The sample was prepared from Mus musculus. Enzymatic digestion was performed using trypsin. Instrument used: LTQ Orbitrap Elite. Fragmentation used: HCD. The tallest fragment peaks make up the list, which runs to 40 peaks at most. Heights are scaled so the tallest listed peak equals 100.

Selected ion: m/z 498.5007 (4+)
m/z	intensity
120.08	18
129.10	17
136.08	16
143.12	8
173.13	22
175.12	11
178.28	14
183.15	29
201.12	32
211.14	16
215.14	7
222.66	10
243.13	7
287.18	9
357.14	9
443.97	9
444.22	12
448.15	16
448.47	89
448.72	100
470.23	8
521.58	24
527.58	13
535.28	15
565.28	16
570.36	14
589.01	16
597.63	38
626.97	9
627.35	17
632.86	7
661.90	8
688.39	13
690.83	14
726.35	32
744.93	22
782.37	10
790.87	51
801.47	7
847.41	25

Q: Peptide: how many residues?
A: It contains 17 residues.

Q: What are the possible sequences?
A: LSPLEACAHSFFDELRR, probability 99%

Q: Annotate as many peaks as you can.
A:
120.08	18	imm(F)
129.10	17	?
136.08	16	?
143.12	8	?
173.13	22	a_2
175.12	11	y_1
178.28	14	?
183.15	29	?
201.12	32	b_2
211.14	16	?
215.14	7	?
222.66	10	y_3++
243.13	7	?
287.18	9	y_4++
357.14	9	?
443.97	9	?
444.22	12	?
448.15	16	?
448.47	89	y_15++++
448.72	100	y_15++++ isotope
470.23	8	y_16++++
521.58	24	?
527.58	13	y_13+++
535.28	15	y_8++
565.28	16	y_14+++
570.36	14	?
589.01	16	?
597.63	38	y_15+++
626.97	9	?
627.35	17	?
632.86	7	?
661.90	8	?
688.39	13	?
690.83	14	y_11++
726.35	32	y_12++
744.93	22	?
782.37	10	?
790.87	51	y_13++
801.47	7	?
847.41	25	y_14++